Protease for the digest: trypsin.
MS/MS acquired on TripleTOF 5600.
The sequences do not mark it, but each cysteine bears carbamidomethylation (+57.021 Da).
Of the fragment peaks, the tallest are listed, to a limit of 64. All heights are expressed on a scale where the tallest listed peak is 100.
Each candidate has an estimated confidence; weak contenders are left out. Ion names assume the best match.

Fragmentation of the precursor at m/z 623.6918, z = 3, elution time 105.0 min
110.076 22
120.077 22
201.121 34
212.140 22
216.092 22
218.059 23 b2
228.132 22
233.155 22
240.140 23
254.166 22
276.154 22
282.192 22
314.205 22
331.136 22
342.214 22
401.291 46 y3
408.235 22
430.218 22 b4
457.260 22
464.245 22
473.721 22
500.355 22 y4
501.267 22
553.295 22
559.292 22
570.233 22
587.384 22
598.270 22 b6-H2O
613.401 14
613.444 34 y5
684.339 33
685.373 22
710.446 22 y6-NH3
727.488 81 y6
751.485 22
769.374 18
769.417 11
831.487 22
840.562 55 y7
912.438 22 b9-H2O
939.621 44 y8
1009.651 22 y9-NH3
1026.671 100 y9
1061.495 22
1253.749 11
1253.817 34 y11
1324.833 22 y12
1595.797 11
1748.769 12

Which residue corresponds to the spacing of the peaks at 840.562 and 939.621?
Taking the difference yields 99.059, in agreement with valine (V), residue mass 99.068.

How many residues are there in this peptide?
The peptide has 17 residues.

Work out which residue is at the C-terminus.
Arginine, written R.

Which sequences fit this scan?
GCIVDANLSVLNLVIIR
Conf.: 0.99

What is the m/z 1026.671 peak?
The peak at m/z 1026.671 comes from y9, that is, the last 9 residues (SVLNLVIIR), charge 1+.

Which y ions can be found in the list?
y3, y4, y5, y6, y7, y8, y9, y11 and y12.

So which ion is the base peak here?
The ion at m/z 1026.671 is y9, corresponding to the last 9 residues (SVLNLVIIR), charge 1+.

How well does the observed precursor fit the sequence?
The expected m/z is 623.6924, making the error -1.0 ppm.